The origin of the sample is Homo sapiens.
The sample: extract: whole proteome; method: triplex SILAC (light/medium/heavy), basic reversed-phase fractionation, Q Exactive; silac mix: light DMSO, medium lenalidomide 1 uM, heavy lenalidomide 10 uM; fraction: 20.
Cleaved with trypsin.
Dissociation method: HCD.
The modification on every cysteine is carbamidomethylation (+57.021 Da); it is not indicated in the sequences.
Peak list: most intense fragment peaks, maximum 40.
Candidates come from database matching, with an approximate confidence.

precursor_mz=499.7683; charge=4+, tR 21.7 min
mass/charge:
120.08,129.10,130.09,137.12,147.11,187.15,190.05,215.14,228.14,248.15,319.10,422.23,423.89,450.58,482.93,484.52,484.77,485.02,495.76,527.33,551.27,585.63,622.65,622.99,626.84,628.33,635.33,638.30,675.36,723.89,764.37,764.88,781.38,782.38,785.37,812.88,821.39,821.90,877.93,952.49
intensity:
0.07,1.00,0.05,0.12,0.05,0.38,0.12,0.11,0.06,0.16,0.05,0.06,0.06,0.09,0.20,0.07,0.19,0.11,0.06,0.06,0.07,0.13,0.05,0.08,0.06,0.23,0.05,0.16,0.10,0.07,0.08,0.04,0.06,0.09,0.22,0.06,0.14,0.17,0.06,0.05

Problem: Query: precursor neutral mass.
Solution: A neutral mass of 1995.044 Da follows from (m/z − 1.00728) × 4.

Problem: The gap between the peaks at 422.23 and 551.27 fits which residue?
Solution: The step is 129.04; glutamate (E) has residue mass 129.04 and matches it.

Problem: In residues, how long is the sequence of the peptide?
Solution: Residues: 17.

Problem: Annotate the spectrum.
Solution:
* 129.10 = y1-H2O
* 628.33 = y16^3
* 821.90 = y14^2 13C
* 638.30 = y6
* 821.39 = y14^2
* 585.63 = y15^3
* 764.37 = y13^2
* 551.27 = y5
* 120.08 = imm(F)
* 812.88 = y14-NH3^2
* 423.89 = y11^3
* 422.23 = y4
* 877.93 = y15^2
* 147.11 = y1
* 130.09 = y1-NH3
* 635.33 = y11^2

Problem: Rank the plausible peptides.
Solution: IKINEEFKNNKSETSSK
Match probability: 0.99
Other possibilities: none in contention

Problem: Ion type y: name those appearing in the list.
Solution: y1, y4, y5, y6, y11, y13, y14, y15 and y16.

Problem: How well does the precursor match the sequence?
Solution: Theoretical m/z = 499.7641, thus error = +8.4 ppm.

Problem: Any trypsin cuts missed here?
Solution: The enzyme failed to cut after K2, K8 and K11, giving a count of 3.